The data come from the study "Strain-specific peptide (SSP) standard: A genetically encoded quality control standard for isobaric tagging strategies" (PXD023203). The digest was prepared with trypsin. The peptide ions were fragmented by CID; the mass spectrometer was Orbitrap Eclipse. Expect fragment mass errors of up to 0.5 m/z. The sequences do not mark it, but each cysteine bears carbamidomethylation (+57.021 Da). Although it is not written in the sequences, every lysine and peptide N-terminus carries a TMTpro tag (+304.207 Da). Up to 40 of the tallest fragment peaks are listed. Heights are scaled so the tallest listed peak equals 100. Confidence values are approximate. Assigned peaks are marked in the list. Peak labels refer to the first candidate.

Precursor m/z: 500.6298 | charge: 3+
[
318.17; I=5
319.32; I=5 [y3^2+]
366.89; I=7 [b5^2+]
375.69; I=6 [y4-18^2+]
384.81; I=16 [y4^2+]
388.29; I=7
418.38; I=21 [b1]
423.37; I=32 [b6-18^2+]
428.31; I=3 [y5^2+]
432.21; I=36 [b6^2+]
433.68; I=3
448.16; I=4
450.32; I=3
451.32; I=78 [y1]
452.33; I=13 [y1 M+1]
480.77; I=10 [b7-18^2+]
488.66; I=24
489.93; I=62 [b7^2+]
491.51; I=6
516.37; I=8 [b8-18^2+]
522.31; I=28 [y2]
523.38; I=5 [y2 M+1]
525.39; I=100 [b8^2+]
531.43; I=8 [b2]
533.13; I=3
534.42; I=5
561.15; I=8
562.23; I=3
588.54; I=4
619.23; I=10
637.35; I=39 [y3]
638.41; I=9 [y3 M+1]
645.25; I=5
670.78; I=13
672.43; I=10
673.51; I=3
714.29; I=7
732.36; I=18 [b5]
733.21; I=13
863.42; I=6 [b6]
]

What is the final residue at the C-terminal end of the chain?
Residue: lysine (K).

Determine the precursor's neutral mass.
From (m/z − 1.00728) × 3 we get 1498.868 Da.

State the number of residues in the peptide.
A total of 9 residues.

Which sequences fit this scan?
{"IIGGSMDAK": "very strong, 99%"}

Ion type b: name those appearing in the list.
b1, b2, b5, b6, b7 and b8.

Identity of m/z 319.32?
The signal at m/z 319.32 is annotated y3^2+: the last 3 residues (DAK), charge 2+.